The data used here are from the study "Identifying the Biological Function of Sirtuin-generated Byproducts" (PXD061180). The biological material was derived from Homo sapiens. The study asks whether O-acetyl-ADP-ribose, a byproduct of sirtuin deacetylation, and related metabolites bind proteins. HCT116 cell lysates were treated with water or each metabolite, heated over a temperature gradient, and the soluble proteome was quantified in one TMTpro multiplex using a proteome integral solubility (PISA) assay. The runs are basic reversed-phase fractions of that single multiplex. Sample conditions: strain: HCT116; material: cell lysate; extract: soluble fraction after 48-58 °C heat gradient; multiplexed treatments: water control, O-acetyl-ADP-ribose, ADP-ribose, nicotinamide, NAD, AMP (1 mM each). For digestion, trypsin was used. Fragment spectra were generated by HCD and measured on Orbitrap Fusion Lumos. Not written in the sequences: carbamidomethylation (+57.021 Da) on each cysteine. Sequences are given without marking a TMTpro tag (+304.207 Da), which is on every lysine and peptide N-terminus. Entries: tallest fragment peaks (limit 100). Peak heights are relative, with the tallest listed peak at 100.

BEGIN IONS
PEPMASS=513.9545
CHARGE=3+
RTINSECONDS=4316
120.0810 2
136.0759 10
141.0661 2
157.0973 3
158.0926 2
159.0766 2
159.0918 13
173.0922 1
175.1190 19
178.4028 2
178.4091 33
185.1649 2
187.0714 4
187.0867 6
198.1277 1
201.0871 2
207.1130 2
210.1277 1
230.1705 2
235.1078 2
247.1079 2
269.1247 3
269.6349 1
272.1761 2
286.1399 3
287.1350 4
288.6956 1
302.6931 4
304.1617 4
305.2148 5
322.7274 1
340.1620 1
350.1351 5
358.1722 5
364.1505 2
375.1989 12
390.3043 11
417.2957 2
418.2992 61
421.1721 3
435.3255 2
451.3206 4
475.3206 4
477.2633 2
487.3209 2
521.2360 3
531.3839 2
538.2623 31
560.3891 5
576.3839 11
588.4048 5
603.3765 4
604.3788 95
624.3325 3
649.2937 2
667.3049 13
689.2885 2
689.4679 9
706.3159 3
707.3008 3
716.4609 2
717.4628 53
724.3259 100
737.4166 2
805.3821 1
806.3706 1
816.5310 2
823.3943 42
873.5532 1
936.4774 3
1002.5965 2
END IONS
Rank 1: IWIVGEYAER
ID confidence: near certain, 99%
Lower-ranked matches: none found
Modifications: only the fixed ones; Formula: C66[13C]7H111N15[15N]2O19; Monoisotopic mass: 1538.8418 Da; Error: -0.1 ppm; Matched intensity: 84%
Identified fragments: 175.12 is y1 +R; 304.16 is y2 +E; 375.20 is y3 +A; 538.26 is y4 +Y; 269.63 is y4(2+); 667.30 is y5 +E; 724.33 is y6 +G; 823.39 is y7 +V; 936.48 is y8 +I; 418.30 is b1 +I; 604.38 is b2 +W; 717.46 is b3 +I; 816.53 is b4 +V; 873.55 is b5 +G; 1002.60 is b6 +E; 158.09 is y1-NH3; 287.14 is y2-NH3; 358.17 is y3-NH3; 521.24 is y4-NH3; 649.29 is y5-H2O; 706.32 is y6-H2O; 707.30 is y6-NH3; 805.38 is y7-H2O; 806.37 is y7-NH3; 390.30 is a1; 576.38 is a2; 689.47 is a3; 157.10 is internal VG; 159.08 is internal GE-CO; 173.09 is internal AE-CO; 187.07 is internal GE; 201.09 is internal AE; 207.11 is internal YA-CO; 235.11 is internal YA; 286.14 is internal VGE; 350.14 is internal GEY; 364.15 is internal EYA; 421.17 is internal GEYA; 136.08 is Imm-Y; 159.09 is Imm-W; 305.21 is intact tag